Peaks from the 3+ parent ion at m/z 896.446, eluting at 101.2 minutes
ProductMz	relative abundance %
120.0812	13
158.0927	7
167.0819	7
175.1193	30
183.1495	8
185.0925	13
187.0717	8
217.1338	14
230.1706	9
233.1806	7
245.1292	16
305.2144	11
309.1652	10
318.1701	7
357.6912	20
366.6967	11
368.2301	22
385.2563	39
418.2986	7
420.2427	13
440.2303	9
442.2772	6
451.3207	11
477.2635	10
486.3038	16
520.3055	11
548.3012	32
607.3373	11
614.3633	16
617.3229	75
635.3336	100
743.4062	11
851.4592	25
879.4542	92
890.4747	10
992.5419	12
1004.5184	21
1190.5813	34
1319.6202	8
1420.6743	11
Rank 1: [TMTpro]-DGASPFISSTTEGENFEQTPLR, almost certain, 99%
PTMs: a TMTpro tag on the N-terminus | Calculated monoisotopic mass: 2686.3047 Da | Matched intensity: 87% | Taxon: Rattus norvegicus | Measured neutral mass: 2686.316 Da | Order not fixed by the main ion series: P5-F6, S8-T10, G13-E14, P20-L21
Fragment annotation: 175.1193: y1 +R; 385.2563: y3 +PL; 486.3038: y4 +T; 614.3633: y5 +Q; 743.4062: y6 +E; 890.4747: y7 +F; 1004.5184: y8 +N; 1190.5813: y10 +GE; 1319.6202: y11 +E; 1420.6743: y12 +T; 420.2427: b1 +[TMTpro]-D; 477.2635: b2 +G; 548.3012: b3 +A; 635.3336: b4 +S; 879.4542: b6 +PF; 992.5419: b7 +I; 158.0927: y1-NH3; 368.2301: y3-NH3; 617.3229: b4-H2O; 520.3055: a3; 607.3373: a4; 851.4592: a6; 167.0819: SP-H2O internal; 185.0925: SP internal; 187.0717: EG internal; 217.1338: PF-CO internal; 245.1292: PF internal; 120.0812: immonium F; 305.2144: tag ion

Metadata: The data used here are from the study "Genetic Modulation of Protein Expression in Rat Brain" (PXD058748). Species: Rattus norvegicus. The enzyme used for digestion was trypsin. Measured on Orbitrap Fusion (HCD).